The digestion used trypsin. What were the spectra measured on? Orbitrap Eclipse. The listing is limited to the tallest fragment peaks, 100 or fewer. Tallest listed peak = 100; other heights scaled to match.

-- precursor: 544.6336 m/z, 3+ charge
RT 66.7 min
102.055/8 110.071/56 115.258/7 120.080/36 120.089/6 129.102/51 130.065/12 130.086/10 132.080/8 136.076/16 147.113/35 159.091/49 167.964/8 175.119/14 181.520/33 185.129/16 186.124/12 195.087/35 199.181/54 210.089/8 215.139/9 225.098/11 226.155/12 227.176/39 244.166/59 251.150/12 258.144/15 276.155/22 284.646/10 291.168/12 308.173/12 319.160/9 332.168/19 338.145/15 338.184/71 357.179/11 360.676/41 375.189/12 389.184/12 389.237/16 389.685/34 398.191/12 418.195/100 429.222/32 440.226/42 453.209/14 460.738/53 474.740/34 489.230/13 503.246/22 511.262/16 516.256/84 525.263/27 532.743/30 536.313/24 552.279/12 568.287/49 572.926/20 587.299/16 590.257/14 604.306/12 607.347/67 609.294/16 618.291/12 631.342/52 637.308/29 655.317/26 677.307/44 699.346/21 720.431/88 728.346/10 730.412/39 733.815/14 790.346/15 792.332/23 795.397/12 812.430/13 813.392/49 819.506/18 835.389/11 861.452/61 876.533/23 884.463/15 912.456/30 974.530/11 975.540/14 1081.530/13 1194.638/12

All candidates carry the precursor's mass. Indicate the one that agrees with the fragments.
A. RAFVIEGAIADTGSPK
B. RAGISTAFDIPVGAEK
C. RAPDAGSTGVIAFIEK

C fits best. Matching b and y ions: 2 for A, 2 for B and 15 for C.

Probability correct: 90%
Fragment annotation: 147.113 [y1], 276.155 [y2], 389.237 [y3], 536.313 [y4], 607.347 [y5], 720.431 [y6], 819.506 [y7], 876.533 [y8], 440.226 [b4], 511.262 [b5], 568.287 [b6], 284.646 [b6(2+)], 655.317 [b7], 813.392 [b9], 912.456 [b10], 129.102 [y1-H2O], 130.086 [y1-NH3], 258.144 [y2-H2O], 308.173 [b3-NH3], 637.308 [b7-H2O], 319.160 [b7-H2O(2+)], 398.191 [b9-H2O(2+)], 884.463 [a10], 102.055 [Imm-E], 120.080 [Imm-F]
Probable second peptide in the scan: RGNTPHDGITWIAEHLADTDSGKDSHDYR [z=6] - 175.119 [y1], 338.184 [y2], 429.222 [b4], 453.209 [y3], 677.307 [y5], 792.332 [y6], 835.389 [b8]